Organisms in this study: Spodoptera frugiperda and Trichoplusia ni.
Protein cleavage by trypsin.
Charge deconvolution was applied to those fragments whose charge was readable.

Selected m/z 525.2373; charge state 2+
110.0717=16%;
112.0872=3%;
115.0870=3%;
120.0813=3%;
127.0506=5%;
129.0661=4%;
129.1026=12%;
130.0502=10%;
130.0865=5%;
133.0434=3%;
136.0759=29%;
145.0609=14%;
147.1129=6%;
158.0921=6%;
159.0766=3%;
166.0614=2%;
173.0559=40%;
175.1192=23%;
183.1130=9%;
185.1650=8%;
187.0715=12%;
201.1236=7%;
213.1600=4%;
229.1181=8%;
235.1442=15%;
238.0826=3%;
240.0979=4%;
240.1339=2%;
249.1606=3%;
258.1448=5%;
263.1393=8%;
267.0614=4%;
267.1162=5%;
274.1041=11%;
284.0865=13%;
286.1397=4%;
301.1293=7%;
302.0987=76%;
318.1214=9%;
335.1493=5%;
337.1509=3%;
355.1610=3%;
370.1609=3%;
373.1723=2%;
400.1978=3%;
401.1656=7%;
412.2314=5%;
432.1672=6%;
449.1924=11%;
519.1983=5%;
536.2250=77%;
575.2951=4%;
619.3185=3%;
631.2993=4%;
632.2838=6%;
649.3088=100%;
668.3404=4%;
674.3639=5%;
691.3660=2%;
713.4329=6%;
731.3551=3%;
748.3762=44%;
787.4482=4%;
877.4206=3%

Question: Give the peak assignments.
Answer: 175.1192 -> y(1); 335.1493 -> y(2); 449.1924 -> y(3); 536.2250 -> y(4); 649.3088 -> y(5); 748.3762 -> y(6); 877.4206 -> y(7); 173.0559 -> b(2); 302.0987 -> b(3); 401.1656 -> b(4); 158.0921 -> y(1)-17; 318.1214 -> y(2)-17; 432.1672 -> y(3)-17; 519.1983 -> y(4)-17; 631.2993 -> y(5)-18; 632.2838 -> y(5)-17; 731.3551 -> y(6)-17; 284.0865 -> b(3)-18; 145.0609 -> a(2); 274.1041 -> a(3); 373.1723 -> a(4); 159.0766 -> int(GE-28); 183.1130 -> int(LS-18); 185.1650 -> int(VL-28); 187.0715 -> int(GE); 201.1236 -> int(LS); 213.1600 -> int(VL); 229.1181 -> int(EV); 286.1397 -> int(GEV); 112.0872 -> imm(R-17); 133.0434 -> imm(C(cam))

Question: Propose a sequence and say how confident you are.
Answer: DGEVLSNC[+57.0215]R [very high]

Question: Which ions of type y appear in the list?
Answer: y1, y2, y3, y4, y5, y6 and y7.

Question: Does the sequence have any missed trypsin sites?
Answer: Missed cleavages: none.